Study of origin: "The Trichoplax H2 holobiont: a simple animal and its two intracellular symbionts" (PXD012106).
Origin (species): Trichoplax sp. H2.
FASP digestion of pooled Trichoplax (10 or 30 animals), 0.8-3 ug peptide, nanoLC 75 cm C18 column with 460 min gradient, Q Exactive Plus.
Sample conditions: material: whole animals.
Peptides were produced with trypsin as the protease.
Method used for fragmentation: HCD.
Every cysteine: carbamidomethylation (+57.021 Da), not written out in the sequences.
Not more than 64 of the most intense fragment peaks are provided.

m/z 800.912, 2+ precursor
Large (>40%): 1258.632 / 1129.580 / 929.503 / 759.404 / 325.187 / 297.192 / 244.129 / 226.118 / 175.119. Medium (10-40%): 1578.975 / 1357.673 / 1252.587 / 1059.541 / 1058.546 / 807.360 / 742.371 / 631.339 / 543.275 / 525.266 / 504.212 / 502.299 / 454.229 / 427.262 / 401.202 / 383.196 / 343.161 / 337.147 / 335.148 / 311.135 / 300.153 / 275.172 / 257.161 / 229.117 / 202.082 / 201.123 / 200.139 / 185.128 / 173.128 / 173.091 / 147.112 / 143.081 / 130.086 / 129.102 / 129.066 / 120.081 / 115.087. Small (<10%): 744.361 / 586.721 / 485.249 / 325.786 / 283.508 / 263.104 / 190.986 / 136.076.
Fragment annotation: 226.118 is b3-18, 1258.632 is y11, 929.503 is y8, 244.129 is b3, 325.187 is b4-18, 1129.580 is y10, 759.404 is y6, 173.128 is int(TV-28), 201.123 is int(TV), 129.102 is y1-18, 147.112 is y1, 631.339 is y5, 525.266 is b6-18, 1059.541 is y9 13C, 454.229 is b5-18, 1357.673 is y12, 275.172 is y2, 257.161 is y2-18, 1058.546 is y9, 543.275 is b6, 115.087 is a2, 742.371 is y6-17, 502.299 is y4, 143.081 is b2, 130.086 is y1-17, 173.091 is int(AT), 300.153 is int(VEA), 229.117 is int(VE), 401.202 is int(ATVE)
Call: AATVEAEGIQENLQK
Est. probability: 99%
Lower-ranked matches: none
Modifications: none
Chemical formula: C67H113N19O26
Monoisotopic mass: 1599.8104 Da
Intensity explained: 69%
Cleavages seen: 11 of 14
Precursor neutral mass: 1599.809 Da
Order not shown by the fragments: G8-I9, N12-L13